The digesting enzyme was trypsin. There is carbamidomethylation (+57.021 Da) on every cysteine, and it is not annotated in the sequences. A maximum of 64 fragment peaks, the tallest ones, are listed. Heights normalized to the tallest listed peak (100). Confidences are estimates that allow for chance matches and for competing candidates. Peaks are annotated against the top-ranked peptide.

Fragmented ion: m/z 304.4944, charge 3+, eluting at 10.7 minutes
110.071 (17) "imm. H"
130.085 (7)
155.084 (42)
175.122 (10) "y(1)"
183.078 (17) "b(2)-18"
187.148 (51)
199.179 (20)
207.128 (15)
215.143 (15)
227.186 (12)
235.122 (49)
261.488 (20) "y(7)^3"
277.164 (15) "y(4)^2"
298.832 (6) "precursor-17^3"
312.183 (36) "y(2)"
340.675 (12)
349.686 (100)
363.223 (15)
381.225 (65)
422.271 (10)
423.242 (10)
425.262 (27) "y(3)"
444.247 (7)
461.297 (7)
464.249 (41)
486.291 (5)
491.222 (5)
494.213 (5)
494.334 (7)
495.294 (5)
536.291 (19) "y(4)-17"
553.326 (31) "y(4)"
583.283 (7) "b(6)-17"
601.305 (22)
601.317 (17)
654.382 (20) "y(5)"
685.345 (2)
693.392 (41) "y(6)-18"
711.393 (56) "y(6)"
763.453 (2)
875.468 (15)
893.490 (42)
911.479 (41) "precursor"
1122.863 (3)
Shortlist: {"EAGTQLHR": 0.99}
Chemical formula: C37H62N14O13
Bonds covered: 7 of 7
Precursor neutral mass: 910.461 Da